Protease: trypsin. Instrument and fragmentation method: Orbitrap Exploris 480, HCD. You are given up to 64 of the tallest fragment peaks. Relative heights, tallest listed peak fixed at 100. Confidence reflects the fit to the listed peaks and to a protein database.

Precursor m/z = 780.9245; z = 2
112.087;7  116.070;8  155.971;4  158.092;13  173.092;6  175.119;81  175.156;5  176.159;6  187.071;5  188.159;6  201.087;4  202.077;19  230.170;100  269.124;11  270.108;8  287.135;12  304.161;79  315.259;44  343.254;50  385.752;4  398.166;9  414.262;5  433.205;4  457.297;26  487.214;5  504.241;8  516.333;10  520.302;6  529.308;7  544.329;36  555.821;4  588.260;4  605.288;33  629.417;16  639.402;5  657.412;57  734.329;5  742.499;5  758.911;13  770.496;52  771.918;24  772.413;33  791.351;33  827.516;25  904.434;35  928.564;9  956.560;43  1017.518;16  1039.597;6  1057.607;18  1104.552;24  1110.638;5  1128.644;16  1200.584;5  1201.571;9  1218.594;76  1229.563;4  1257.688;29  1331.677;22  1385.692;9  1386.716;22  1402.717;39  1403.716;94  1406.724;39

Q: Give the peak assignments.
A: y1 +R at 175.119 | y2 +E at 304.161 | y3 +E at 433.205 | y4 +A at 504.241 | y5 +T at 605.288 | y6 +E at 734.329 | y7 +G at 791.351 | y8 +L at 904.434 | y9 +L at 1017.518 | y10 +S at 1104.552 | y11 +N at 1218.594 | b1 +(+229.16)-I at 343.254 | b2 +N at 457.297 | b3 +S at 544.329 | b4 +L at 657.412 | b5 +L at 770.496 | b6 +G at 827.516 | b7 +E at 956.560 | b8 +T at 1057.607 | b9 +A at 1128.644 | b10 +E at 1257.688 | y1-NH3 at 158.092 | y2-NH3 at 287.135 | y4-NH3 at 487.214 | y5-NH3 at 588.260 | y11-H2O at 1200.584 | y11-NH3 at 1201.571 | b4-H2O at 639.402 | b8-H2O at 1039.597 | b9-H2O at 1110.638 | a1 at 315.259 | a3 at 516.333 | a4 at 629.417 | a5 at 742.499 | a7 at 928.564 | parent-H2O++ at 771.918 | parent-NH3++ at 772.413 | int TA at 173.092 | int GE at 187.071 | int AE at 201.087 | immonium R-NH3 at 112.087 | tag ion at 230.170

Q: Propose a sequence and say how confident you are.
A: (+229.16)-INSLLGETAEER
ID confidence: 99%

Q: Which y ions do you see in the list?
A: y1, y2, y3, y4, y5, y6, y7, y8, y9, y10 and y11.